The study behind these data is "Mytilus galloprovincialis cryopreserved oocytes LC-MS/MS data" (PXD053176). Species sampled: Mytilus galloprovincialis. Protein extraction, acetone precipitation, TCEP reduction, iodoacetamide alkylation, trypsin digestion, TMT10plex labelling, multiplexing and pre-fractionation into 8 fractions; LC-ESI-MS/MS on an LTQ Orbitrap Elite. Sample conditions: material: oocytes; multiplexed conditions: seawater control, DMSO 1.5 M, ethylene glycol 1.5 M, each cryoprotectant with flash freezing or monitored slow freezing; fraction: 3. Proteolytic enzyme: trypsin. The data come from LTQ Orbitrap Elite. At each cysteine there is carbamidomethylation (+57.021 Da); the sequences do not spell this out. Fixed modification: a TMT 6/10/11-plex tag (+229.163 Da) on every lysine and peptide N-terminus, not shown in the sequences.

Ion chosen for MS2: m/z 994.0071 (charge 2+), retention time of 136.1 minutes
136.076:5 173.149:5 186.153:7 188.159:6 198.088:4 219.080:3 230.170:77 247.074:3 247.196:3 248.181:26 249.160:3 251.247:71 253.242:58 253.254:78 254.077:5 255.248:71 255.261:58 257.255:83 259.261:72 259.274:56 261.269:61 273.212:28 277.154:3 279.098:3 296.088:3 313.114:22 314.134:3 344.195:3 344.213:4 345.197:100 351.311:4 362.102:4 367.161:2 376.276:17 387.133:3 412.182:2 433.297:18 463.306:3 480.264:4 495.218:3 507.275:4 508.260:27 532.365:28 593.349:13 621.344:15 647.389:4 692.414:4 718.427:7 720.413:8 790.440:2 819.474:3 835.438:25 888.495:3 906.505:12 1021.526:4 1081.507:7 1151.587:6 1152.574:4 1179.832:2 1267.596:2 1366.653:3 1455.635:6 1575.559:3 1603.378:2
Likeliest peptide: N[Deamidated]YLVDMDSTADVGK 99%
Modifications: deamidation on N1
Calculated mass: 1986.0022 Da
Backbone bonds with an ion: 13 of 13
Protein match: Hemicentin (MGAL_10B047027, A0A8B6FU41)
Position in protein: 2580-2593
Neutral mass: 1986.000 Da
Order not shown by the fragments: none
Interpreted peaks:
345.197  b1
230.170  cleaved tag
532.365  y3
508.260  b2
835.438  b5
433.297  y2
376.276  y1
621.344  b3
593.349  a3
906.505  y7
720.413  b4
718.427  y5
1081.507  b7
1455.635  b11
136.076  imm Y
692.414  a4
647.389  y4
1021.526  y8
362.102  int DMD
1152.574  y9
480.264  a2
819.474  y6
888.495  y7-H2O
1267.596  y10